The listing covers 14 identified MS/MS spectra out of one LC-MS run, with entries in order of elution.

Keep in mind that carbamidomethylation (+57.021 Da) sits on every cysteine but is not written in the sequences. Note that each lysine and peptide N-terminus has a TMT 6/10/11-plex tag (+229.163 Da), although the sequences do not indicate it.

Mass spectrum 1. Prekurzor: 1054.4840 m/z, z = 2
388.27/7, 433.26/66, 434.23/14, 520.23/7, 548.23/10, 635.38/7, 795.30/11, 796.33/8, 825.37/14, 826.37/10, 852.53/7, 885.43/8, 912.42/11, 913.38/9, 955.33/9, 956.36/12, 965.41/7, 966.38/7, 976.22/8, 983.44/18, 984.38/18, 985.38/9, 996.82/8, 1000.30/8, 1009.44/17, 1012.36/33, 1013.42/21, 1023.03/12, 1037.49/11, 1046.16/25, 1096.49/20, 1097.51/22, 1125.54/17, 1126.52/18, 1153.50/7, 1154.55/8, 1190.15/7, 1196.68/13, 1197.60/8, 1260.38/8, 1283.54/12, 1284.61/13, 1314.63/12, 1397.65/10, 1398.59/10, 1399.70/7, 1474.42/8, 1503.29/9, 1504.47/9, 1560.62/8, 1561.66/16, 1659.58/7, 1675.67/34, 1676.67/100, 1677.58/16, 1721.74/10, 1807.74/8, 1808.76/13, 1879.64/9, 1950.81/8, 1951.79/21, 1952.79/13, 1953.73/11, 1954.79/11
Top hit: ASCYNSALGCCSDGK (confidence 0.99)
PTMs: only the fixed ones
Molecular formula: C79[13C]8H140N22[15N]2O30S3
Precursor error: -0.2 ppm
Source protein: Agrin (AGRN, O00468)
Position in protein: 1103-1117
Protein's organism: Homo sapiens
Stretches of unproven order: C3-Y4, S12-D13, G14-K15
Marked peaks: [(388.27, "b2"), (433.26, "y2"), (434.23, "y2 M+1"), (520.23, "a3"), (548.23, "b3 or y3"), (635.38, "y4"), (795.30, "y5"), (825.37, "b5"), (912.42, "b6"), (955.33, "y6"), (965.41, "b7-H2O"), (966.38, "b7-NH3"), (983.44, "b7"), (1012.36, "y7"), (1013.42, "y7 M+1"), (1096.49, "b8"), (1125.54, "y8"), (1153.50, "b9"), (1196.68, "y9"), (1197.60, "y9 M+1"), (1283.54, "y10"), (1397.65, "y11"), (1398.59, "y11 M+1"), (1675.67, "b13"), (1807.74, "y14")]

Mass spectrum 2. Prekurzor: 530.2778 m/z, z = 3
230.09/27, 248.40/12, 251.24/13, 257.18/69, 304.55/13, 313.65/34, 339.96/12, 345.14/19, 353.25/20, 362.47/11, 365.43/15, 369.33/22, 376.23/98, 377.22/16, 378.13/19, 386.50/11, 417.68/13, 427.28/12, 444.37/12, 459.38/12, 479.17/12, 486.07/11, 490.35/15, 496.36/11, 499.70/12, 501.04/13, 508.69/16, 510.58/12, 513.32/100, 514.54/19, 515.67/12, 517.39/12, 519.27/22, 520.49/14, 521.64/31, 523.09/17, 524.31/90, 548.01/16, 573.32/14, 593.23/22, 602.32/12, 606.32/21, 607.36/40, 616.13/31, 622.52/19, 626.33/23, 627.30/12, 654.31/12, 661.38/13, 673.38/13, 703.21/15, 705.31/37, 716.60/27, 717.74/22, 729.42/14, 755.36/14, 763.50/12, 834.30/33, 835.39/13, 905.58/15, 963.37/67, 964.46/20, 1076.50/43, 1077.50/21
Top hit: ECWEELHK (confidence 0.99)
PTMs: only the fixed ones
Molecular formula: C65[13C]8H111N15[15N]2O20S
Precursor error: -0.3 ppm
Source protein: Calcium homeostasis modulator protein 5 (CALHM5, Q8N5C1)
Position in protein: 148-155
Protein's organism: Homo sapiens
Stretches of unproven order: none
Marked peaks: [(257.18, "y2++"), (313.65, "y3++"), (376.23, "y1"), (377.22, "y1 M+1"), (378.13, "y4++"), (417.68, "b4++"), (513.32, "y2"), (519.27, "b2"), (524.31, "p-H2O+++"), (607.36, "b7++"), (616.13, "y7++"), (626.33, "y3"), (627.30, "y3 M+1"), (705.31, "b3"), (755.36, "y4"), (834.30, "b4"), (835.39, "b4 M+1"), (963.37, "b5"), (964.46, "b5 M+1"), (1076.50, "b6"), (1077.50, "b6 M+1")]

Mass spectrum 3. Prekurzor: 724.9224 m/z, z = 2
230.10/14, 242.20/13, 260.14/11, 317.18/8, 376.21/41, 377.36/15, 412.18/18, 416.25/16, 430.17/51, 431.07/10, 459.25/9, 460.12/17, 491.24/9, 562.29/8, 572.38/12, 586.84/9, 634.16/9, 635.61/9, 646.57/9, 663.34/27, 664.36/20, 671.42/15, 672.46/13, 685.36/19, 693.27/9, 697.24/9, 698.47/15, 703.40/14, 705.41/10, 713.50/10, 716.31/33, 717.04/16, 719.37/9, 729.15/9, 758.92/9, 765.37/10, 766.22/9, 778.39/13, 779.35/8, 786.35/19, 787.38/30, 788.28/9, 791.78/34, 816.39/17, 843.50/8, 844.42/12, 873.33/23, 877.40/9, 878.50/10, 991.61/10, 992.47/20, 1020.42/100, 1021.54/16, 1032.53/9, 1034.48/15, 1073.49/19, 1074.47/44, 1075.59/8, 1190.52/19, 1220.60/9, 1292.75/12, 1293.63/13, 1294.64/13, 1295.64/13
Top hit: TQLVDTADK (confidence 0.99)
PTMs: only the fixed ones
Molecular formula: C57[13C]8H111N13[15N]2O21
Precursor error: +1.0 ppm
Source protein: Spectrin beta chain, erythrocytic (SPTB, P11277)
Position in protein: 1897-1905
Protein's organism: Homo sapiens
Stretches of unproven order: T1-Q2
Marked peaks: [(376.21, "y1"), (377.36, "y1 M+1"), (430.17, "y6-H2O++"), (459.25, "b2"), (491.24, "y2"), (562.29, "y3"), (572.38, "b3"), (663.34, "y4"), (671.42, "b4"), (716.31, "p-H2O++"), (778.39, "y5"), (779.35, "y5 M+1"), (786.35, "b5"), (877.40, "y6"), (1073.49, "b8")]

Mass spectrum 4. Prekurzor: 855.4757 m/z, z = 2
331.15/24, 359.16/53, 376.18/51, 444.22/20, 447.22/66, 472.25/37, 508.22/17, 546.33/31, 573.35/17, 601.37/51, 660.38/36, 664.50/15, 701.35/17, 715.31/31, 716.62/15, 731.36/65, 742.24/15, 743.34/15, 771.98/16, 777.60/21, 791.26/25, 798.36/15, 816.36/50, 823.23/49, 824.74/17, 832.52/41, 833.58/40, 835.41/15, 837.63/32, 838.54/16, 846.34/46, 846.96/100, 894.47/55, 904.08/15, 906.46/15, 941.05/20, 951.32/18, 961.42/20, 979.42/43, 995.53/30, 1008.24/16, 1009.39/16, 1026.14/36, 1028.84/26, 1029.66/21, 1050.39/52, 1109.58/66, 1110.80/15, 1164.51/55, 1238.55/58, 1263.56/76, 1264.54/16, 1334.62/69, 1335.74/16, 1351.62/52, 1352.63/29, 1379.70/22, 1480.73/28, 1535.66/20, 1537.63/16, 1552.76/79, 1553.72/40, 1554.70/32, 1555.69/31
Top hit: EIENTYANVAK (confidence 0.99)
PTMs: only the fixed ones
Molecular formula: C70[13C]8H126N16[15N]2O24
Precursor error: -1.9 ppm
Source protein: Chloride intracellular channel protein 2 (CLIC2, O15247)
Position in protein: 234-244
Protein's organism: Homo sapiens
Stretches of unproven order: none
Marked peaks: [(331.15, "a1"), (359.16, "b1"), (376.18, "y1"), (444.22, "a2"), (447.22, "y2"), (472.25, "b2"), (546.33, "y3"), (573.35, "a3"), (601.37, "b3"), (660.38, "y4"), (715.31, "b4"), (731.36, "y5"), (798.36, "b5-H2O"), (816.36, "b5"), (846.34, "p-H2O++"), (894.47, "y6"), (961.42, "b6-H2O"), (979.42, "b6"), (995.53, "y7"), (1050.39, "b7"), (1109.58, "y8"), (1164.51, "b8"), (1238.55, "y9"), (1263.56, "b9"), (1264.54, "b9 M+1"), (1334.62, "b10"), (1335.74, "b10 M+1"), (1351.62, "y10"), (1352.63, "y10 M+1")]

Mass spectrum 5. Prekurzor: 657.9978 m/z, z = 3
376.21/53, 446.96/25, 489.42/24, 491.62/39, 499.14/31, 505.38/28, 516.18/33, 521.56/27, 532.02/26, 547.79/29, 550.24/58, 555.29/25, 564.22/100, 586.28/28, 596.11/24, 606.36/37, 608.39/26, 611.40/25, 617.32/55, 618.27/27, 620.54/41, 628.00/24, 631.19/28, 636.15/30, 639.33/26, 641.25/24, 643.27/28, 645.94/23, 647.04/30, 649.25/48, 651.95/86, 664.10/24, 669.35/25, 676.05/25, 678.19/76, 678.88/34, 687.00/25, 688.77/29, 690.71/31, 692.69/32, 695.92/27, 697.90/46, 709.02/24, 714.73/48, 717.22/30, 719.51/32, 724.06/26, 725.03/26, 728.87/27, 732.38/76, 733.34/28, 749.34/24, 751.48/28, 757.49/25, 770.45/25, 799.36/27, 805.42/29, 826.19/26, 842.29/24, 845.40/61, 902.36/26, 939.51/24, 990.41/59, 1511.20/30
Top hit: ENLMASDHLDTPMLR (confidence 0.99)
PTMs: only the fixed ones
Molecular formula: C80[13C]4H139N22[15N]O27S2
Precursor error: -2.1 ppm
Source protein: Integrin beta-4 (ITGB4, P16144)
Position in protein: 766-780
Protein's organism: Homo sapiens
Stretches of unproven order: E1-L3, A5-D7, P12-R15
Marked peaks: [(491.62, "y8++"), (516.18, "y4"), (555.29, "b8-H2O++"), (564.22, "b8++"), (586.28, "b3"), (617.32, "y5"), (618.27, "y5 M+1"), (620.54, "b9++"), (651.95, "p-H2O+++"), (669.35, "b10-H2O++"), (678.19, "b10++"), (717.22, "b4"), (728.87, "b11++"), (732.38, "y6"), (733.34, "y6 M+1"), (770.45, "b5-H2O"), (845.40, "y7"), (990.41, "b7")]

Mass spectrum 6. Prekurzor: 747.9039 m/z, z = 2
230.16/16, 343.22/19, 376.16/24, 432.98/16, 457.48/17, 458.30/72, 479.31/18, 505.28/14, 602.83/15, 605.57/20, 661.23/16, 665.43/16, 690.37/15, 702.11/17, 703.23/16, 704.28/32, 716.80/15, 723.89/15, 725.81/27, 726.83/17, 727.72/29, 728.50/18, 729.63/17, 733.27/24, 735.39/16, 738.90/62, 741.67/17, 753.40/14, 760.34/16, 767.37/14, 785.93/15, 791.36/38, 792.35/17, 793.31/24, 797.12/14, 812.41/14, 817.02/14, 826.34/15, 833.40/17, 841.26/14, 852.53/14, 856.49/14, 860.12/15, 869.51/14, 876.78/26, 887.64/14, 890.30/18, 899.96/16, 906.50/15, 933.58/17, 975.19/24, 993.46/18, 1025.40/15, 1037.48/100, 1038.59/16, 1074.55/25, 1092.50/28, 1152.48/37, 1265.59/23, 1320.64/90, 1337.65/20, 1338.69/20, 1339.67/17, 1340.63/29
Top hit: LDFGETTVLDR (confidence 0.99)
PTMs: only the fixed ones
Molecular formula: C63[13C]4H108N15[15N]O22
Precursor error: +0.3 ppm
Source protein: Mitogen-activated protein kinase kinase kinase 5 (MAP3K5, Q99683)
Position in protein: 135-145
Protein's organism: Homo sapiens
Stretches of unproven order: L9-D10
Marked peaks: [(343.22, "b1"), (458.30, "b2"), (704.28, "y6"), (738.90, "p-H2O++"), (791.36, "b5"), (792.35, "b5 M+1"), (833.40, "y7"), (890.30, "y8"), (993.46, "b7"), (1037.48, "y9"), (1038.59, "y9 M+1"), (1074.55, "b8-H2O"), (1092.50, "b8"), (1152.48, "y10"), (1320.64, "b10")]

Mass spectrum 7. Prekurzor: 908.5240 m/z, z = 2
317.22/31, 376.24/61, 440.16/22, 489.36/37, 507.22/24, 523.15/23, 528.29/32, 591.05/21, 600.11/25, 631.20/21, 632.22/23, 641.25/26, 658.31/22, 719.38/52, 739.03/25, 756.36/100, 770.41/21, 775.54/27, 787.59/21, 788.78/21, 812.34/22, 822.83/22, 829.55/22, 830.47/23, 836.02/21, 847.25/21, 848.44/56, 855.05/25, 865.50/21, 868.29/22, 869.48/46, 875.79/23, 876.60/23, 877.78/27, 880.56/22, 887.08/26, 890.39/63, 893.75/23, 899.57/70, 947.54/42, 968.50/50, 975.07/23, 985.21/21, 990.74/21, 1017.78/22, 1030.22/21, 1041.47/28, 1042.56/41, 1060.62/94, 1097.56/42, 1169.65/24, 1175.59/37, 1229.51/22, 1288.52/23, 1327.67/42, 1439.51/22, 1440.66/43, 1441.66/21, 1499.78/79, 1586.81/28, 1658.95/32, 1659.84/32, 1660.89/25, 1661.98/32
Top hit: SPNLDLVETEIK (confidence 0.99)
PTMs: only the fixed ones
Molecular formula: C75[13C]8H140N16[15N]2O26
Precursor error: -3.3 ppm
Source protein: Rab3 GTPase-activating protein non-catalytic subunit (RAB3GAP2, Q9H2M9)
Position in protein: 568-579
Protein's organism: Homo sapiens
Stretches of unproven order: P2-N3, T9-E10
Marked peaks: [(317.22, "b1"), (376.24, "y1"), (489.36, "y2"), (528.29, "b3"), (641.25, "b4"), (719.38, "y4"), (756.36, "b5"), (830.47, "y5-H2O"), (848.44, "y5"), (869.48, "b6"), (899.57, "p-H2O++"), (947.54, "y6"), (968.50, "b7"), (1060.62, "y7"), (1097.56, "b8"), (1175.59, "y8"), (1327.67, "b10"), (1440.66, "b11"), (1441.66, "b11 M+1"), (1499.78, "y11")]

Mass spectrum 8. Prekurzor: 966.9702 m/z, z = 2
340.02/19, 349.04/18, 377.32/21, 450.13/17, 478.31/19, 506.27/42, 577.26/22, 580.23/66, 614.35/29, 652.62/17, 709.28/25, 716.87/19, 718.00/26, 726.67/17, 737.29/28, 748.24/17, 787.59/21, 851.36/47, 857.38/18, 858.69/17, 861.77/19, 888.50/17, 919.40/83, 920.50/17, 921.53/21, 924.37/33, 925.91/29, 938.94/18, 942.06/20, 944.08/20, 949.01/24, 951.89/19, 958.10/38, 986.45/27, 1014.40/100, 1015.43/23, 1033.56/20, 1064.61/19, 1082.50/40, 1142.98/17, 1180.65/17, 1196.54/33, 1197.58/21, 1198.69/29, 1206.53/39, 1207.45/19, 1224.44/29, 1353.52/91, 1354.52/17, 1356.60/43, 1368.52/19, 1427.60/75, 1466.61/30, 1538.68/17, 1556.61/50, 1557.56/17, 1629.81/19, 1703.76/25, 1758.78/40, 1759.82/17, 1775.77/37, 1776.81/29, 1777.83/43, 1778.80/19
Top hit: FEACNYPLELYER (confidence 0.99)
PTMs: only the fixed ones
Molecular formula: C85[13C]4H130N19[15N]O26S
Precursor error: -1.7 ppm
Source protein: Protein kinase C gamma type (PRKCG, P05129)
Position in protein: 302-314
Protein's organism: Homo sapiens
Stretches of unproven order: P7-L8
Marked peaks: [(377.32, "b1"), (450.13, "y3-NH3"), (478.31, "a2"), (506.27, "b2"), (577.26, "b3"), (580.23, "y4"), (709.28, "y5"), (737.29, "b4"), (851.36, "b5"), (919.40, "y7"), (920.50, "y7 M+1"), (958.10, "p-H2O++"), (986.45, "a6"), (1014.40, "b6"), (1015.43, "b6 M+1"), (1082.50, "y8"), (1196.54, "y9"), (1197.58, "y9 M+1"), (1206.53, "b8-H2O"), (1207.45, "b8-H2O M+1"), (1224.44, "b8"), (1353.52, "b9"), (1354.52, "b9 M+1"), (1356.60, "y10"), (1427.60, "y11"), (1466.61, "b10"), (1538.68, "y12-H2O"), (1556.61, "y12"), (1557.56, "y12 M+1"), (1629.81, "b11"), (1758.78, "b12"), (1759.82, "b12 M+1")]

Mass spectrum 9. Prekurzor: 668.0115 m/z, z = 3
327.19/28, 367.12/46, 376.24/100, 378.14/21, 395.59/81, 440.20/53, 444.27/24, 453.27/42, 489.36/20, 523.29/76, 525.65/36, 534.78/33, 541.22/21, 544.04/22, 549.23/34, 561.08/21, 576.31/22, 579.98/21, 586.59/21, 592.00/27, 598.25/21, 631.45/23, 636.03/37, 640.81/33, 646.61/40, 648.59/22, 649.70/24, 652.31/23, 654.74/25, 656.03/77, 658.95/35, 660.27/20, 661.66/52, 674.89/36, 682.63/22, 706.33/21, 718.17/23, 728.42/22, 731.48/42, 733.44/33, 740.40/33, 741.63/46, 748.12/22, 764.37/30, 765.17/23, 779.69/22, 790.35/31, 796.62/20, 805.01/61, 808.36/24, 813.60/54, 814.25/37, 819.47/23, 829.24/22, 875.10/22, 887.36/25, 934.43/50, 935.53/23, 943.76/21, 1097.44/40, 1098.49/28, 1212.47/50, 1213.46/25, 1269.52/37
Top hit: VDVEFDYDGPLM(+15.99)K (confidence 0.99)
PTMs: oxidation on M12
Molecular formula: C85[13C]8H142N16[15N]2O28S
Precursor error: -2.2 ppm
Source protein: 4-aminobutyrate aminotransferase, mitochondrial (ABAT, P80404)
Position in protein: 35-47
Protein's organism: Homo sapiens
Stretches of unproven order: V1-D2, V3-F5, P10-L11
Marked peaks: [(376.24, "y1"), (444.27, "b2 or y6-H2O++"), (453.27, "y6++"), (523.29, "y2"), (534.78, "y7++"), (549.23, "b7++"), (674.89, "b10-H2O++"), (731.48, "b11-H2O++"), (733.44, "y4"), (740.40, "b11++"), (779.69, "y11++"), (790.35, "y5"), (805.01, "b12-H2O++"), (814.25, "b12++"), (819.47, "b5"), (934.43, "b6"), (935.53, "b6 M+1"), (1097.44, "b7"), (1098.49, "b7 M+1"), (1212.47, "b8"), (1213.46, "b8 M+1"), (1269.52, "b9")]

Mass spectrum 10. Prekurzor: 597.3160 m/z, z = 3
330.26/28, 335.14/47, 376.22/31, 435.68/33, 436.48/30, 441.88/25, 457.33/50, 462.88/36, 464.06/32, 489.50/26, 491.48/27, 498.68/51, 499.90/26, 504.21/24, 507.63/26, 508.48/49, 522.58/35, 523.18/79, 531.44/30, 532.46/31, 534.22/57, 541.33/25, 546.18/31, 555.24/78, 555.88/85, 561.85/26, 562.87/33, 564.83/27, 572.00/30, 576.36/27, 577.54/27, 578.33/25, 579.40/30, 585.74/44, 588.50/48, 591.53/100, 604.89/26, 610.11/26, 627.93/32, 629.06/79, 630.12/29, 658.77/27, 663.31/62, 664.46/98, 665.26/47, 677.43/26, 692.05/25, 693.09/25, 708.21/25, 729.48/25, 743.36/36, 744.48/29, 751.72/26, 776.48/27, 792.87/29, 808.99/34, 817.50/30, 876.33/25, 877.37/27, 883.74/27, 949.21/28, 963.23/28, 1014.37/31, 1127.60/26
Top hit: ALEEAVATLEAQCR (confidence 0.90)
PTMs: only the fixed ones
Molecular formula: C72[13C]4H129N20[15N]O26S
Precursor error: +1.1 ppm
Source protein: Actin filament-associated protein 1-like 1 (AFAP1L1, Q8TED9)
Position in protein: 664-677
Protein's organism: Homo sapiens
Stretches of unproven order: A1-A5, V6-A7, C13-R14
Marked peaks: [(335.14, "y2"), (457.33, "b7++"), (507.63, "b8++"), (534.22, "y4"), (555.24, "b9-H2O++"), (591.53, "p-H2O+++"), (629.06, "b10++"), (663.31, "y5"), (664.46, "b11++"), (743.36, "b5"), (776.48, "y6"), (877.37, "y7"), (1127.60, "b9")]

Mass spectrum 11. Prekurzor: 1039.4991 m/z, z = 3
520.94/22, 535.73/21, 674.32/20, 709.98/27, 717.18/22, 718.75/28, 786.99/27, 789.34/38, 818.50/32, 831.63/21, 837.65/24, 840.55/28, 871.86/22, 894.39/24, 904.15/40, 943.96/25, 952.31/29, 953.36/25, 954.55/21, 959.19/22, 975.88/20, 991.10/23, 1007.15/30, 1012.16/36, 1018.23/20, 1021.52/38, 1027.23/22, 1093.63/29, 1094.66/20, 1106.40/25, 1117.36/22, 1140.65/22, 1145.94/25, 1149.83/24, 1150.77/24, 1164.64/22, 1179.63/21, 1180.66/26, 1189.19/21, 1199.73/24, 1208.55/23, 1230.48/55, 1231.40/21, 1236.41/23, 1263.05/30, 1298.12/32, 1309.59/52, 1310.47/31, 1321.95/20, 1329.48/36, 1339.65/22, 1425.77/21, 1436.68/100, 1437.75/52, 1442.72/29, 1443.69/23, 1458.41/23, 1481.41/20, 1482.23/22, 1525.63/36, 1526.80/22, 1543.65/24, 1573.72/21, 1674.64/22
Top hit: DEAEDYYDVITHPMDFQTVQNK (confidence 0.99)
PTMs: only the fixed ones
Molecular formula: C132[13C]8H208N30[15N]2O46S
Precursor error: -3.1 ppm
Source protein: Tyrosine-protein kinase BAZ1B (BAZ1B, Q9UIG0)
Position in protein: 1371-1392
Protein's organism: Homo sapiens
Stretches of unproven order: D1-E4, Y7-D8, F16-Q17, T18-K22
Marked peaks: [(674.32, "b4"), (789.34, "b5"), (818.50, "y5"), (894.39, "y13++"), (943.96, "y14++"), (952.31, "b6"), (1012.16, "b15++"), (1093.63, "y7"), (1094.66, "y7 M+1"), (1164.64, "y17++"), (1208.55, "y8"), (1230.48, "b8"), (1231.40, "b8 M+1"), (1329.48, "b9"), (1339.65, "y9"), (1436.68, "y10"), (1437.75, "y10 M+1"), (1442.72, "b10"), (1443.69, "b10 M+1"), (1525.63, "b11-H2O"), (1526.80, "b11-H2O M+1"), (1543.65, "b11"), (1573.72, "y11")]

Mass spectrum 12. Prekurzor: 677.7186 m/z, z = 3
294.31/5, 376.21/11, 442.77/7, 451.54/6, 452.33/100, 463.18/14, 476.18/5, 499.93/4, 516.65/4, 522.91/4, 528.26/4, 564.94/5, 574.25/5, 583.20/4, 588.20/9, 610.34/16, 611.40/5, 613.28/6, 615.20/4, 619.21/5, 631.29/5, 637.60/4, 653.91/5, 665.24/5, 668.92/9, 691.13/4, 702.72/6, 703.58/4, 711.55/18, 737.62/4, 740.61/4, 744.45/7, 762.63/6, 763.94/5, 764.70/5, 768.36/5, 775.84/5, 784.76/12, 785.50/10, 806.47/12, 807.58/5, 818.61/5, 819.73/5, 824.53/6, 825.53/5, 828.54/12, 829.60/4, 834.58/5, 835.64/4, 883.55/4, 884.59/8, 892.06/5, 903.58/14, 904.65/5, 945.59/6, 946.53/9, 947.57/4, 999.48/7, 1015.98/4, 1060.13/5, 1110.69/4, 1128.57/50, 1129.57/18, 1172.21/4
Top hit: IVVEDVDEPPVFSK (confidence 0.99)
PTMs: only the fixed ones
Molecular formula: C88[13C]8H153N17[15N]2O28
Precursor error: -0.1 ppm
Source protein: Cadherin-6 (CDH6, P55285)
Position in protein: 372-385
Protein's organism: Homo sapiens
Stretches of unproven order: I1-D5, P10-V11
Marked peaks: [(376.21, "y1"), (452.33, "y6++"), (463.18, "y2"), (574.25, "y8++"), (610.34, "y3"), (611.40, "y3 M+1"), (711.55, "b11++"), (784.76, "b12++"), (785.50, "b5"), (806.47, "y5"), (807.58, "y5 M+1"), (828.54, "b13++"), (884.59, "b6"), (903.58, "y6"), (904.65, "y6 M+1"), (999.48, "b7"), (1128.57, "b8"), (1129.57, "b8 M+1")]

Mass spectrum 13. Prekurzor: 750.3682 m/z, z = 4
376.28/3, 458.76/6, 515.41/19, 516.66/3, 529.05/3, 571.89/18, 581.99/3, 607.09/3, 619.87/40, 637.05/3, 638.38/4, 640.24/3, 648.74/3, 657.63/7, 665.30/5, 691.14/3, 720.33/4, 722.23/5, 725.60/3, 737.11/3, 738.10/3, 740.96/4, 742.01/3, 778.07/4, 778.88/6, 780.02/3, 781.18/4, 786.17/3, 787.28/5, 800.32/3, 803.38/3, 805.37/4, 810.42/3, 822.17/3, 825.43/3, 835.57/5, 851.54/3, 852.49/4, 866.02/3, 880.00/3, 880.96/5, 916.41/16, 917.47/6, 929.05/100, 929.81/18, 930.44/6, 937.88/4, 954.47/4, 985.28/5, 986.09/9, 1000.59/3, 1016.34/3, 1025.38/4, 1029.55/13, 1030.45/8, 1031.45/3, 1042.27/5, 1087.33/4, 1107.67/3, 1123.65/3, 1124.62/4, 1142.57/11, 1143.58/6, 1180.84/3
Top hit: GIEEEEILPGFILCDPNNLCHSGR (confidence 0.90)
PTMs: only the fixed ones
Molecular formula: C126[13C]4H205N34[15N]O42S2
Precursor error: -3.0 ppm
Source protein: Eukaryotic peptide chain release factor GTP-binding subunit ERF3A (GSPT1, P15170)
Position in protein: 368-391
Protein's organism: Homo sapiens
Stretches of unproven order: G1-E5, P9-R24
Marked peaks: [(515.41, "b7++"), (571.89, "b8++"), (619.87, "y16+++"), (787.28, "b5"), (916.41, "b6"), (917.47, "b6 M+1"), (929.05, "y16++"), (1029.55, "b7"), (1030.45, "b7 M+1"), (1142.57, "b8"), (1143.58, "b8 M+1")]

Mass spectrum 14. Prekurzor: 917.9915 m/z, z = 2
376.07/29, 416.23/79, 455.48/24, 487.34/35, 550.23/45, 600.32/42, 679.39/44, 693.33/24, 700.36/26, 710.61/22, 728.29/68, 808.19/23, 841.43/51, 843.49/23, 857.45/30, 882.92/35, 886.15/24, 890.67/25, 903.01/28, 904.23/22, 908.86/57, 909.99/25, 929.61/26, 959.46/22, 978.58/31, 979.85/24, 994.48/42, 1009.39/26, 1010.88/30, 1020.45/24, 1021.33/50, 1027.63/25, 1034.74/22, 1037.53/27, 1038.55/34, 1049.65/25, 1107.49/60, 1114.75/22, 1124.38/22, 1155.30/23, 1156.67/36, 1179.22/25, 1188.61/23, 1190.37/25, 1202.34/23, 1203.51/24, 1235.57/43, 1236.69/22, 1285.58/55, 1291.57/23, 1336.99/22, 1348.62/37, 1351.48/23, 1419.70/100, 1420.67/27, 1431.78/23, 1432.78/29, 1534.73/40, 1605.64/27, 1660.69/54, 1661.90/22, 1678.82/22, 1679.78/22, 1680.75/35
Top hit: ADALQLSVEEFVER (confidence 0.99)
PTMs: only the fixed ones
Molecular formula: C78[13C]4H132N19[15N]O27
Precursor error: +0.5 ppm
Source protein: Bifunctional arginine demethylase and lysyl-hydroxylase JMJD6 (JMJD6, Q6NYC1)
Position in protein: 49-62
Protein's organism: Homo sapiens
Stretches of unproven order: S7-V8, V12-E13
Marked peaks: [(416.23, "b2"), (487.34, "b3"), (550.23, "y4"), (600.32, "b4"), (679.39, "y5"), (700.36, "a5"), (710.61, "y12++"), (728.29, "b5"), (808.19, "y6"), (841.43, "b6"), (908.86, "p-H2O++"), (994.48, "y8"), (1027.63, "b8"), (1107.49, "y9"), (1156.67, "b9"), (1235.57, "y10"), (1236.69, "y10 M+1"), (1285.58, "b10"), (1348.62, "y11"), (1419.70, "y12"), (1420.67, "y12 M+1"), (1432.78, "b11"), (1534.73, "y13"), (1660.69, "b13")]

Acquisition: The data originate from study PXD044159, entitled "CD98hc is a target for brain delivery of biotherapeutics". The sample was sourced from Homo sapiens. Enzyme: trypsin. MS/MS on Orbitrap Fusion, fragmentation by CID. Fragments were measured at unit resolution, so match them within 0.5 m/z.